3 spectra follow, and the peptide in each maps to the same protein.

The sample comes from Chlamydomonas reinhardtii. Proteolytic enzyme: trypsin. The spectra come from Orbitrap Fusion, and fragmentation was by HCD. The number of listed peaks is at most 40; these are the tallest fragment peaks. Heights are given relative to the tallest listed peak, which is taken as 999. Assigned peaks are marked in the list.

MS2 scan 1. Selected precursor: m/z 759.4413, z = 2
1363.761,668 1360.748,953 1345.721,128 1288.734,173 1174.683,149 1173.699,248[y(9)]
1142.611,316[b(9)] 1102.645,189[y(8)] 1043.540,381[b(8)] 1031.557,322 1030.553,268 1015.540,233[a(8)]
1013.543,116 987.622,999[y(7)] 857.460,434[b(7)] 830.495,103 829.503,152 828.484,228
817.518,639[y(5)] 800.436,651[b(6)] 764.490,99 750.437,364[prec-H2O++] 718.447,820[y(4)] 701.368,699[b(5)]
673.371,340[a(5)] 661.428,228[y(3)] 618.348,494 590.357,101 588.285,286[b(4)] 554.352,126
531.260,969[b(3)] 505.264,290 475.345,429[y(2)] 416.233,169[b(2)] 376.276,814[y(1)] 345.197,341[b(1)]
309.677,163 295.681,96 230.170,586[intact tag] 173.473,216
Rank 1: (+229.16)-DADGIVGWVK(+229.16) - 0.99

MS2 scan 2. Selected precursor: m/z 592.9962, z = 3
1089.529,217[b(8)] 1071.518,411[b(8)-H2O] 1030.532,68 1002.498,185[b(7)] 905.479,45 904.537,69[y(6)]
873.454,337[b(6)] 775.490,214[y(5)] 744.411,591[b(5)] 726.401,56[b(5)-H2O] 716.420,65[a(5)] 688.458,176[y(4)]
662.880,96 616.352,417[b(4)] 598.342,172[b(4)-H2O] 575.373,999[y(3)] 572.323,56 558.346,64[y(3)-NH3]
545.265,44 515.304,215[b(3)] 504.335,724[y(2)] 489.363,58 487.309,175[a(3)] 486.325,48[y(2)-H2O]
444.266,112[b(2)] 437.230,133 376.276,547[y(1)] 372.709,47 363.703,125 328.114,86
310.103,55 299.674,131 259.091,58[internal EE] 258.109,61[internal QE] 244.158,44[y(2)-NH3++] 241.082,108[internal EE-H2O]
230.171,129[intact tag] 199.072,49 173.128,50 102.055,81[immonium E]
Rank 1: (+229.16)-VDATQEESLAQK(+229.16) - 0.99

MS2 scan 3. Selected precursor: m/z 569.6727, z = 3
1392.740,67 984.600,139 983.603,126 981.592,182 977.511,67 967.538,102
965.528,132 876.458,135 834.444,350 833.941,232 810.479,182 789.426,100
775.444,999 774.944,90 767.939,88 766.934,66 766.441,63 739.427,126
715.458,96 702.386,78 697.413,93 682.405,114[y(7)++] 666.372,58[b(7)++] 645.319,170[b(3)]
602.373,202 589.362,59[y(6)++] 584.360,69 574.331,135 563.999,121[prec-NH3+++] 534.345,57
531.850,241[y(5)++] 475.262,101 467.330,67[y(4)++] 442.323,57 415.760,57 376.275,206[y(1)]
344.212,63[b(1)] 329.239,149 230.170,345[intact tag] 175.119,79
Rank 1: (+229.16)-NWDETVK(+229.16)K(+229.16) - 0.99

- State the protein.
  Protein disulfide-isomerase (PDI, O48949).

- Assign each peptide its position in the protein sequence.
  NWDETVKK (58-65), VDATQEESLAQK (107-118), DADGIVGWVK (144-153).

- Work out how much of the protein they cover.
  Coverage: 30 of 532 residues, 6%.